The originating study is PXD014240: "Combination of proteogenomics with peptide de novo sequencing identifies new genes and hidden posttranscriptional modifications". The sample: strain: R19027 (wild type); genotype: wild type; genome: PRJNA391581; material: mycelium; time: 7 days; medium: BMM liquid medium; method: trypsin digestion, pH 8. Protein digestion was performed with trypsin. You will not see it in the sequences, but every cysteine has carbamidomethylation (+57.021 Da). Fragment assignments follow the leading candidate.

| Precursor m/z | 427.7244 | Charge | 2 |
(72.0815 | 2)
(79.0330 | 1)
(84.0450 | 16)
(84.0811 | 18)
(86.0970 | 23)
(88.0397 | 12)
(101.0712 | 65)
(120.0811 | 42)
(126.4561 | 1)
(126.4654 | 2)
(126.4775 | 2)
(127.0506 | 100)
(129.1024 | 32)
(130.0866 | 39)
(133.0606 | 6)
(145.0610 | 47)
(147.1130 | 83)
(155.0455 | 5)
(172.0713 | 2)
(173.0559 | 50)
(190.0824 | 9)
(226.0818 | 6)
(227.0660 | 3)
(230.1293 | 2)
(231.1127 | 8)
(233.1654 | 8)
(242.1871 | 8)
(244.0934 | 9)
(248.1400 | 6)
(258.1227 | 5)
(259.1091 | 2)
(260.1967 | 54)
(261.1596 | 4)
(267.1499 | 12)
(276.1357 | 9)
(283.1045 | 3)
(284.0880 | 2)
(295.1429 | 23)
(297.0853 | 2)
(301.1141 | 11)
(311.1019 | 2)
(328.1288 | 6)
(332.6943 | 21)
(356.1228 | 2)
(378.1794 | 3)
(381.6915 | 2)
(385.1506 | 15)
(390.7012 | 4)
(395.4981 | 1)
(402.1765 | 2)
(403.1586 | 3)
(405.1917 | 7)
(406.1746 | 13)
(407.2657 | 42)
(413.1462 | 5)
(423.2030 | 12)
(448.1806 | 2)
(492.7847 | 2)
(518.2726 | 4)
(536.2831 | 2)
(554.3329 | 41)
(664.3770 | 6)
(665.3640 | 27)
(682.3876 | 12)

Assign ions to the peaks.
147.1130 [y1], 260.1967 [y2], 407.2657 [y3], 554.3329 [y4], 682.3876 [y5], 173.0559 [b2], 301.1141 [b3], 448.1806 [b4], 129.1024 [y1-18], 130.0866 [y1-17], 242.1871 [y2-18], 665.3640 [y5-17], 390.7012 [y6-17^2], 155.0455 [b2-18], 283.1045 [b3-18], 284.0880 [b3-17], 145.0610 [a2], 233.1654 [internal-FL-28], 244.0934 [internal-DQ], 248.1400 [internal-QF-28], 261.1596 [internal-FL], 267.1499 [internal-FF-28], 276.1357 [internal-QF], 295.1429 [internal-FF], 423.2030 [internal-QFF], 536.2831 [internal-QFFL], 84.0450 [immonium Q-17], 84.0811 [immonium K-17], 86.0970 [immonium L/I], 88.0397 [immonium D], 101.0712 [immonium Q], 120.0811 [immonium F]

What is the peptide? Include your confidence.
1. GDQFFLK, probability 99%

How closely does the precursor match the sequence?
The mass error is +1.0 ppm, as the calculated m/z is 427.7240.